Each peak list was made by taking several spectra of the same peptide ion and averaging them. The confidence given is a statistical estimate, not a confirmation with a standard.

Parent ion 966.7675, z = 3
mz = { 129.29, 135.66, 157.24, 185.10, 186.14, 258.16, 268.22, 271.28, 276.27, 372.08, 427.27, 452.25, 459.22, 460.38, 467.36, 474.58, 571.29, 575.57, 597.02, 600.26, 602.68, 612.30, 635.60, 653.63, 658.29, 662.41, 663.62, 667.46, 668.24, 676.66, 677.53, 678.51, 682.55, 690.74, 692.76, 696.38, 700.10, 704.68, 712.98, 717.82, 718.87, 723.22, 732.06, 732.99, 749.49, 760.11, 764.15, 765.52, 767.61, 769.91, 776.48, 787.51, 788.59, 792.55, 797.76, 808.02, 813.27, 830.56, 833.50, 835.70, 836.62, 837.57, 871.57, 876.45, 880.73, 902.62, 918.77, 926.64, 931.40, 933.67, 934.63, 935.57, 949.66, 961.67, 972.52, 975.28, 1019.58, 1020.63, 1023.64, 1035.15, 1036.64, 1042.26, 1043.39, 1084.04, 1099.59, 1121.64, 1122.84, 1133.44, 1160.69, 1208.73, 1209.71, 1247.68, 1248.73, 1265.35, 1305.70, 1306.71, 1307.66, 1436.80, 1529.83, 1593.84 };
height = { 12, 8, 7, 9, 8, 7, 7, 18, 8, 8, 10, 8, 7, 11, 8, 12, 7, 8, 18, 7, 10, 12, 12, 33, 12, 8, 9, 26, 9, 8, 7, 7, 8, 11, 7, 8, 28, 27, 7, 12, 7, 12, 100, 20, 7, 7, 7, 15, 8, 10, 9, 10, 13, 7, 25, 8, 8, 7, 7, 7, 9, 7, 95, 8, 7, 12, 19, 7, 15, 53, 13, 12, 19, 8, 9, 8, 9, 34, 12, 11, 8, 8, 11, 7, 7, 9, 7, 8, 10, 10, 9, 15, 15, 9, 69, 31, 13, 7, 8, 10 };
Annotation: 732.06 b14++; 1305.70 y13; 933.67 y9; 1020.63 y10; 653.63 y13++; 1306.71 y13 M+1; 667.46 b13++; 797.76 b15++; 949.66 b9; 271.28 b3; 934.63 y9 M+1; 788.59 b15-H2O++; 129.29 y1-H2O; 1035.15 y20-H2O++; 460.38 y4; 1593.84 b15; 1208.73 y12; 1121.64 y11; 836.62 y8; 1209.71 y12 M+1; 1265.35 y24++; 1019.58 b10-NH3; 276.27 y2; 575.57 y5; 1036.64 b10; 662.41 y6; 467.36 y9++; 749.49 y7; 1122.84 y11 M+1; 880.73 b17-H2O++; 1436.80 y14
Peptide matches:
1. GNVVTM[Oxidation]GHHSPAEEMPSTSPSSSDALEK (99%)
Modifications: oxidation on M6
Formula: C118H188N34O47S2
Calculated monoisotopic mass: 2897.2808 Da
Cleavages seen: 17 of 27

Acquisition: Derived from Zea mays. How were the ions fragmented? By HCD. The fragment scans are low resolution (about ±0.5 m/z).